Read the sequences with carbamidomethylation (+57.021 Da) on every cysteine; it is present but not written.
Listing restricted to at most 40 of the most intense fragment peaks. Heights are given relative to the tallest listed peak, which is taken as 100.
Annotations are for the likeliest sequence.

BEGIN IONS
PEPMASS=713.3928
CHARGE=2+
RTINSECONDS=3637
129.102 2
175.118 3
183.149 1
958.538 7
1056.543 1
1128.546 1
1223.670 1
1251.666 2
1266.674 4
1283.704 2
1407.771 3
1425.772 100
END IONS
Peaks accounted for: 175.118 -> y1 +R; 958.538 -> y8; 1283.704 -> y11 +PID; 1251.666 -> b12; 1056.543 -> y9-NH3; 1266.674 -> y11-NH3; 1223.670 -> a12; 1425.772 -> precursor
Proposed peptide: AAPIDRVGQTIER (prob. 0.90)
Chemical formula: C60H104N20O20
Calculated mass: 1424.7736 Da
Matched intensity: 94%
Bond coverage: 3 of 12
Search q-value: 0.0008
Source protein: Heterogeneous nuclear ribonucleoprotein M (Hnrnpm, Q9D0E1)
Position in protein: 497-509
Taxon: Mus musculus
Measured neutral mass: 1424.771 Da
Order taken from the database: P3-D5, R6-E12

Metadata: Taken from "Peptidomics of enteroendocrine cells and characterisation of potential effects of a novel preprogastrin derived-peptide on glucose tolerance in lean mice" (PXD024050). The sample was obtained from Mus musculus. Keep in mind that nobody digested this sample with a protease before measuring it. The instrument used was Q Exactive.